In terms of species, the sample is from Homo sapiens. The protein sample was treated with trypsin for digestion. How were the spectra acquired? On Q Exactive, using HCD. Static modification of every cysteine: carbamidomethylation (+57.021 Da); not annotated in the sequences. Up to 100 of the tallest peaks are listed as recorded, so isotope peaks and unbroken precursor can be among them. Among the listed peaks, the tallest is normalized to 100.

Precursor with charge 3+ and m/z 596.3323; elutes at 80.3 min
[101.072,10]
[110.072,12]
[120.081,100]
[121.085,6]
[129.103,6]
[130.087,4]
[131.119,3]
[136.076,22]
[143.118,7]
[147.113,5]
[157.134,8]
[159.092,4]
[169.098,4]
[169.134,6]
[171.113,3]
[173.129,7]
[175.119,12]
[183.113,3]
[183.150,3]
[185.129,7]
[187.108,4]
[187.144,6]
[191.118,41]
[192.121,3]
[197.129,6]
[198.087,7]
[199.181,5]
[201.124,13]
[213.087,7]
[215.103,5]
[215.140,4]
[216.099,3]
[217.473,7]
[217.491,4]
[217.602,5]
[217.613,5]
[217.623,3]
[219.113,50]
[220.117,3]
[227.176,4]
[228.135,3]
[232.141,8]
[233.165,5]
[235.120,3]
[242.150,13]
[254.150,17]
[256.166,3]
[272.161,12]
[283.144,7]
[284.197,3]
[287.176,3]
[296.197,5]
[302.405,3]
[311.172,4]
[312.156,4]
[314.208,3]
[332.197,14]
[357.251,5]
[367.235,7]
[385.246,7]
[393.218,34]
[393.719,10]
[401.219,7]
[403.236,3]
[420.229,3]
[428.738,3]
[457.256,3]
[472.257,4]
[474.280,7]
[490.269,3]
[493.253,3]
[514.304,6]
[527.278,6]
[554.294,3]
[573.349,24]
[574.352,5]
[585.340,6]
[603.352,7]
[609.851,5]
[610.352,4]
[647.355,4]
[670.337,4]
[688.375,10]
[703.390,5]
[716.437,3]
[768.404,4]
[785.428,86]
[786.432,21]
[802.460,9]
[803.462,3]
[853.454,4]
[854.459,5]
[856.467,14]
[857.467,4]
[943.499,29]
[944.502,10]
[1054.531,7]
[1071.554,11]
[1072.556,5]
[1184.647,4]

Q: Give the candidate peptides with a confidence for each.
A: FALASLLQSAPDVK(gg)GR
Match probability: 0.99
Other possibilities: none close

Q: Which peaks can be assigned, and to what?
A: 120.081 imm(F) | 785.428 y6 | 219.113 b2 | 191.118 a2 | 393.218 y6^2+ | 943.499 y8 | 573.349 y4 | 786.432 y6 M+1 | 254.150 int. LAS-18 | 332.197 b3 | 856.467 y7 | 242.150 int. LQ | 201.124 int. SL | 175.119 y1 | 272.161 int. LAS | 1071.554 y9 | 688.375 y5 | 944.502 y8 M+1 | 101.072 imm(Q) | 393.719 y6^2+ M+1 | 232.141 y2 | 157.134 int. AL-28 | 474.280 y3 | 198.087 int. QS-18 | 173.129 int. SL-28 | 385.246 int. LASL | 603.352 b6 | 185.129 int. AL | 1054.531 y9-17 | 213.087 int. PD | 585.340 b6-18 | 527.278 y9-18^2+ | 121.085 imm(F) M+1 | 199.181 int. LL-28 | 574.352 y4 M+1 | 296.197 int. SLL-18 | 1072.556 y9 M+1 | 215.103 int. DV | 227.176 int. LL | 312.156 int. PDV | 1184.647 y10 | 187.108 int. DV-28 | 169.098 int. AP | 768.404 y6-17 | 857.467 y7 M+1 | 472.257 y8^2+ | 192.121 a2 M+1 | 183.113 int. SL-18 | 403.236 b4 | 287.176 y4^2+ | 554.294 int. PDVK(gg) | 490.269 b5 | 216.099 int. QS | 314.208 int. SLL | 457.256 y3-17 | 716.437 b7 | 428.738 y7^2+ | 220.117 b2 M+1 | 256.166 int. ALA

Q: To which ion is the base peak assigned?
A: The peak at m/z 120.081 is the ion imm(F), which here means the immonium ion of phenylalanine.

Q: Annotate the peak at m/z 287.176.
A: At m/z 287.176 the ion is y4^2+, which denotes the last 4 residues (VKGR), charge 2+.

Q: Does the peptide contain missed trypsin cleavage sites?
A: Count: 0.

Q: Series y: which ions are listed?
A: y1, y2, y3, y4, y5, y6, y7, y8, y9 and y10.